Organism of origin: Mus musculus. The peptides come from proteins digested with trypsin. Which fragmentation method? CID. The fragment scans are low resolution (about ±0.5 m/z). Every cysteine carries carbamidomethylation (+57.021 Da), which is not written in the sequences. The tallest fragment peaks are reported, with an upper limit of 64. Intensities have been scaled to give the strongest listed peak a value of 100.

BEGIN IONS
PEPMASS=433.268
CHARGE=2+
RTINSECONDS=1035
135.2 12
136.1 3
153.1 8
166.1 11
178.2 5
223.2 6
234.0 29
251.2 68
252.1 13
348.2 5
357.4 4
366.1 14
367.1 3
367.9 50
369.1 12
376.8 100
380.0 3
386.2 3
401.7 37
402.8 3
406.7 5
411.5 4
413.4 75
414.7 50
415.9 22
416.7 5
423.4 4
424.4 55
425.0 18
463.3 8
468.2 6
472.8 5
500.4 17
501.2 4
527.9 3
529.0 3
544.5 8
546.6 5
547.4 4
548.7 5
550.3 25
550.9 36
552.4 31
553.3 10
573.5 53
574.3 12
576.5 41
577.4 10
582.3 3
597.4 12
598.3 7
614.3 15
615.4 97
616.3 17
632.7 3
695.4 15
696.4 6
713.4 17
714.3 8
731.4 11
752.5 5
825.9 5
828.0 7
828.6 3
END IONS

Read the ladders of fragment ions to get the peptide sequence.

The precursor sits at m/z 433.268 with charge 2+, so the neutral mass is 864.521 Da.

y series read C-terminus first; origin at water plus a proton (19.018):
y 153.1: +134.1 = residues left unassigned
y 386.2: +233.1 = residues left unassigned
y 500.4: +114.2 = N
y 615.4: +115.0 = D
y 752.5: +137.1 = H
Whole peptide (MH+) minus the last y ion: 113.0 = L/I

b series from the N-terminal end, starting value H+ (1.007):
b2 251.2: +250.2 = a gap that could be H + L/I, or S + Y
b3 366.1: +114.9 = D
b5 614.3: +248.2 = a gap that could be F + T, or M(+15.99) + T
b6 713.4: +99.1 = V
What remains between the final b ion and the whole peptide (MH+, less water)? 134.1 = residues left unassigned

Joining the ladders at b 614.3 and y 386.2: 134.0 = residues left unassigned

These singly charged ions give only part of the sequence: LHDN(134.0 Da)V(134.1 Da). Leu and Ile weigh the same, so both are written L.

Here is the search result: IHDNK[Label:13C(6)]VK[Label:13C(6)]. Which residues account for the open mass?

134.0 = K[Label:13C(6)] (calculated 134.115)
134.1 = K[Label:13C(6)] (calculated 134.115)
Whole peptide: calculated 864.522 Da, measured 864.521.

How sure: secure
Annotation:
| m/z | ion |
|---|---|
| 135.2 | y1-H2O |
| 153.1 | y1 |
| 223.2 | a2 |
| 251.2 | b2 |
| 348.2 | b3-H2O |
| 366.1 | b3 |
| 367.1 | b3 M+1 |
| 376.8 | y6++ |
| 386.2 | y3 |
| 424.4 | precursor-H2O++ |
| 500.4 | y4 |
| 501.2 | y4 M+1 |
| 597.4 | y5-H2O or b5-NH3 |
| 614.3 | b5 |
| 615.4 | y5 |
| 616.3 | y5 M+1 |
| 695.4 | b6-H2O |
| 713.4 | b6 |
| 714.3 | b6 M+1 |
| 752.5 | y6 |